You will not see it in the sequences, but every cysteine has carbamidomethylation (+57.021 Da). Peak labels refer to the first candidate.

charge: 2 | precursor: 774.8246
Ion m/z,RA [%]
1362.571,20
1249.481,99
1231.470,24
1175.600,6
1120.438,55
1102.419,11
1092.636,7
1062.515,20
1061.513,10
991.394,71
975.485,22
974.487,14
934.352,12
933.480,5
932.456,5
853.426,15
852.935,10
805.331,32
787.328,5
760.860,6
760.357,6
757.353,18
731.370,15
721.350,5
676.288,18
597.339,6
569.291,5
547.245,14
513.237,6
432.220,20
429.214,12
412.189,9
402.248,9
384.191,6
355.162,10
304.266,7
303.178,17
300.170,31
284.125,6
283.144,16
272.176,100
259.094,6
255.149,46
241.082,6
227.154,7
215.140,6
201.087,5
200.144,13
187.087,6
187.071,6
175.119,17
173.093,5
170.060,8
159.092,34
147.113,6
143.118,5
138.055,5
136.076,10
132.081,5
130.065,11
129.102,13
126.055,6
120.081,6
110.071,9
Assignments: 175.119 -> y(1) +R; 303.178 -> y(2) +Q; 432.220 -> y(3) +E; 547.245 -> y(4) +D; 676.288 -> y(5) +E; 805.331 -> y(6) +E; 991.394 -> y(8) +GE; 1120.438 -> y(9) +E; 1249.481 -> y(10) +E; 1362.571 -> y(11) +L; 300.170 -> b(2) +WL; 429.214 -> b(3) +E; 787.328 -> y(6)-H2O; 1102.419 -> y(9)-H2O; 1231.470 -> y(10)-H2O; 272.176 -> a(2); 187.071 -> internal EG; 241.082 -> internal EE-H2O; 259.094 -> internal EE; 159.092 -> W immonium
Assignment: WLEEGEEEDEQR
Estimated confidence: 99%
Modifications: none
Molecular formula: C64H93N17O28
Calculated mass: 1547.6376 Da
Error: -1.9 ppm
Cleavages seen: 10 of 11
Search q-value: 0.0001
From protein: HEAT repeat-containing protein (TGGT1_229180, S7V226)
Position in protein: 398-409
Taxon: Toxoplasma gondii
Neutral mass: 1547.635 Da
Order taken from the database: G5-E6

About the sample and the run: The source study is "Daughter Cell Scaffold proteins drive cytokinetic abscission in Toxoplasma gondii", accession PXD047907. The sample is from Toxoplasma gondii GT1. The sample: material: tachyzoites. Protease for the digest: trypsin. MS used: Q Exactive.